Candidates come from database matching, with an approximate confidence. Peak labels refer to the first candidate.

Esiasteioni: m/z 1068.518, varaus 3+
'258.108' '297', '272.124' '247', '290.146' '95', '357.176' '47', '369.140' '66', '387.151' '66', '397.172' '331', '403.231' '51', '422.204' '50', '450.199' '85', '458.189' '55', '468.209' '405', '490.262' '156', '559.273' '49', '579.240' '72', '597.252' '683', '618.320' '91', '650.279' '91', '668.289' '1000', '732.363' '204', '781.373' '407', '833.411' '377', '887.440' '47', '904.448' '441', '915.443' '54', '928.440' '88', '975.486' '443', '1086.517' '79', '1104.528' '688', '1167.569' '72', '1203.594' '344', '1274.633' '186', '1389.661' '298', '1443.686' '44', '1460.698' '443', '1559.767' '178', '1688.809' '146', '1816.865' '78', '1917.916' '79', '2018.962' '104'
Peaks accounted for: y(2) +DR = 290.146 | y(3) +L = 403.231 | y(4) +S = 490.262 | y(5) +Q = 618.320 | y(6) +N = 732.363 | y(7) +T = 833.411 | y(8) +A = 904.448 | y(9) +A = 975.486 | y(10) +E = 1104.528 | y(11) +V = 1203.594 | y(12) +A = 1274.633 | y(13) +D = 1389.661 | y(14) +A = 1460.698 | y(15) +V = 1559.767 | y(16) +E = 1688.809 | y(17) +Q = 1816.865 | y(18) +T = 1917.916 | y(19) +T = 2018.962 | b(4) = 397.172 | b(5) +A = 468.209 | b(6) +E = 597.252 | b(7) +A = 668.289 | b(8) +I = 781.373 | b(9) +F = 928.440 | b(11) +GT = 1086.517 | b(5)-H2O = 450.199 | b(6)-H2O = 579.240 | b(7)-H2O = 650.279 | b(12)-H2O = 1167.569 | internal QE = 258.108 | internal AEA = 272.124 | internal QEV = 357.176 | internal GEAE = 387.151
Assignment: (pyro)-QVGEAEAIFGTVTTQEVADAVEAATNQSLDR
Conf.: high, 99%
Molecular formula: C135H215N37O53; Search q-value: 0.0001; Protein's organism: Synechocystis sp.; Measured neutral mass: 3202.532 Da; Order taken from the database: Q1-E4, G10-T11, D30-R31

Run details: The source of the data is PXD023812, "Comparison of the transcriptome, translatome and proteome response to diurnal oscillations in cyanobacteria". Sample origin: Synechocystis sp. PCC 6803 substr. GT-I. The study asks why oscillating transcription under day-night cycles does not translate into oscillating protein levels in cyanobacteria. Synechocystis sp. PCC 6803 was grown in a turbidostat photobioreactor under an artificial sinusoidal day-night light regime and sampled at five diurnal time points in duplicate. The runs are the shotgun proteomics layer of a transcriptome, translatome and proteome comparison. Bead-beating lysis in 8 M urea/TEAB, DTT/CAA reduction-alkylation, Lys-C then trypsin digestion, C18 Sep-Pak cleanup; nanoLC on 50 cm C18 column, 90 min gradient, Q Exactive HF data-dependent Top 8 acquisition. The sample: strain: PCC 6803 substrain GT-I; material: cells; medium: BG-11; setting: turbidostat photobioreactor, artificial day-night light regime, 7% CO2. Enzyme: trypsin. Instrument: Q Exactive HF, HCD.